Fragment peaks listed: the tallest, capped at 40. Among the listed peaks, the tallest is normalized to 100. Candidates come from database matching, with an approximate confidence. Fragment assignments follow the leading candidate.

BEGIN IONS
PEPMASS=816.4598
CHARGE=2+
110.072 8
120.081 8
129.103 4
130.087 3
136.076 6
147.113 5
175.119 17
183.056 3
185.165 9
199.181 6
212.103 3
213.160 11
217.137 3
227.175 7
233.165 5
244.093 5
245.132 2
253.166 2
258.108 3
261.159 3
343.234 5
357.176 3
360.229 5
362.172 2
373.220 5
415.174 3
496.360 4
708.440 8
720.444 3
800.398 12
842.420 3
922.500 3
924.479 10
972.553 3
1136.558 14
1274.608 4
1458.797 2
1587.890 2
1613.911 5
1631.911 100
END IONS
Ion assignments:
136.076	imm(Y)
175.119	y1
199.181	a2
227.175	b2
496.360	b4
708.440	b6
924.479	y8
972.553	b8
1136.558	y10
1631.911	prec
Plausible peptides:
  ILLRPDTYIGSVER (90%)
Mods: none | Formula: C73H122N20O22 | Explained intensity: 57% | Backbone bonds with an ion: 5 of 13

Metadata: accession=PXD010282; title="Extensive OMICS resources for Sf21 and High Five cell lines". Species listed for the study: Spodoptera frugiperda and Trichoplusia ni. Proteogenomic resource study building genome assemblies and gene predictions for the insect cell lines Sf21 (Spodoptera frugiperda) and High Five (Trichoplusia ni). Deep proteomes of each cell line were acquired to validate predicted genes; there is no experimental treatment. The digesting enzyme was trypsin. The peak lists were processed by MaxQuant, which moves fragments of known charge to their 1+ m/z.